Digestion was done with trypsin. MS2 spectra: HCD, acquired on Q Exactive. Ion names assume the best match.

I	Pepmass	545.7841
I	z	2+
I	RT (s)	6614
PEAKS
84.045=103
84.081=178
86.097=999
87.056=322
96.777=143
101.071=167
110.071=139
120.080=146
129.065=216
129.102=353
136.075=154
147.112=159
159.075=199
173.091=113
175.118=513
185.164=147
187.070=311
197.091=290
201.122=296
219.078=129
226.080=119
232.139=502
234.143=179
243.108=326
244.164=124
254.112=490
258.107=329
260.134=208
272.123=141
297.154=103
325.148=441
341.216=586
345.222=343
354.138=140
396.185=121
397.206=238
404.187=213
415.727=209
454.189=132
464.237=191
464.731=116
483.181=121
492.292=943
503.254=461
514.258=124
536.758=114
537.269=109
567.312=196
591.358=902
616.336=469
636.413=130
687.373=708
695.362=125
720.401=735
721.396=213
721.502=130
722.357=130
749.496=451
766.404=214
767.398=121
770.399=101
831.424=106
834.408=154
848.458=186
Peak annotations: 175.118 y1 +R, 232.139 y2 +G, 345.222 y3 +L, 492.292 y4 +F, 591.358 y5 +V, 720.401 y6 +E, 848.458 y7 +Q, 129.065 b2 +AG, 243.108 b3 +N, 831.424 y7-NH3, 415.727 y7-H2O++, 226.080 b3-NH3, 354.138 b4-NH3, 483.181 b5-NH3, 101.071 a2, 537.269 precursor-NH3++, 84.045 imm E-H2O, 86.097 imm L/I, 87.056 imm N, 120.080 imm F
Suggested sequence: AGNQEVFLGR, secure
Modified residues: none | Molecular formula: C47H75N15O15 | Precursor mass error: -2.8 ppm | Termini: one end was not made by the enzyme | Order not shown by the fragments: A1-G2